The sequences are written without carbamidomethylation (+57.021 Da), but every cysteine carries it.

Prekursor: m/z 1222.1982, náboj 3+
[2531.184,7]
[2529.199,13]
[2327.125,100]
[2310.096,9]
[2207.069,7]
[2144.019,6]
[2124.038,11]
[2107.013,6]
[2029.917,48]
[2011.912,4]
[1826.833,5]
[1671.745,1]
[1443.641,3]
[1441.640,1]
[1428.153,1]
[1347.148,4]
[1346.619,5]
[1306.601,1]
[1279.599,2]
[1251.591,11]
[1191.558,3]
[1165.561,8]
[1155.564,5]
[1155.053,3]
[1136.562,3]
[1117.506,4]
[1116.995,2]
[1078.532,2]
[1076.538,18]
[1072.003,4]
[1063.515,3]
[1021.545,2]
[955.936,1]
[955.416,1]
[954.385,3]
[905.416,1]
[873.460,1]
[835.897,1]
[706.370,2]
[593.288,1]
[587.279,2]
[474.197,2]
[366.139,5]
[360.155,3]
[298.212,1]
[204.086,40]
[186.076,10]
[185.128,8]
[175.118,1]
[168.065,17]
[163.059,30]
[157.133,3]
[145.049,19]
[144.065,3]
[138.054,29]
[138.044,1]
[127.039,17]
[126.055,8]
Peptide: ALLPFDNLHDDPCLLTN[Glycan:HexNAc2Hex7]R (prob. 0.90)
Modified residues: an N-glycan of composition HexNAc2Hex7 on N17
Molecular formula: C151H242N28O74S
Theoretical neutral mass: 3663.5755 Da
Precursor mass error: -0.7 ppm
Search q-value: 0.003
Observed mass: 3663.573 Da
Stretches of unproven order: A1-L2, P4-H9, P12-N17
Peak assignments: 138.05 oxonium HexNAc fragment, 144.07 oxonium HexNAc fragment, 157.13 a2, 168.07 oxonium HexNAc-2H2O, 175.12 y1, 185.13 b2, 186.08 oxonium HexNAc-H2O, 204.09 oxonium HexNAc, 298.21 b3, 360.16 internal PFD, 366.14 oxonium HexHexNAc, 474.20 internal PFDN, 587.28 internal PFDNL, 873.46 y7, 905.42 y15-NH3 2+, 1021.55 b9, 1136.56 b10, 1251.59 b11, 1346.62 Y3 2+, 1826.83 y15, 2124.04 Y0, 2327.13 Y1

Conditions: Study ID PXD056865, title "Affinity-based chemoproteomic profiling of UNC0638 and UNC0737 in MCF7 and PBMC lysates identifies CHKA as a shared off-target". The analysed material came from Homo sapiens. Affinity-based chemoproteomics was used to find protein targets of the G9a/GLP inhibitor UNC0638 and its inactive control UNC0737. A biotinylated UNC0638 analogue on streptavidin beads enriched binders from MCF7 or PBMC lysates pre-incubated with DMSO, UNC0638 or UNC0737 as competitors. Experimental condition: strain: peripheral blood mononuclear cells; material: whole cell lysate; extract: affinity pull-down on immobilised UNC0965 (biotinylated UNC0638). Enzymatic digestion was performed using trypsin. The experiment used Q Exactive as its mass spectrometer. Fragments with a clear isotope pattern were recalculated as singly charged ions.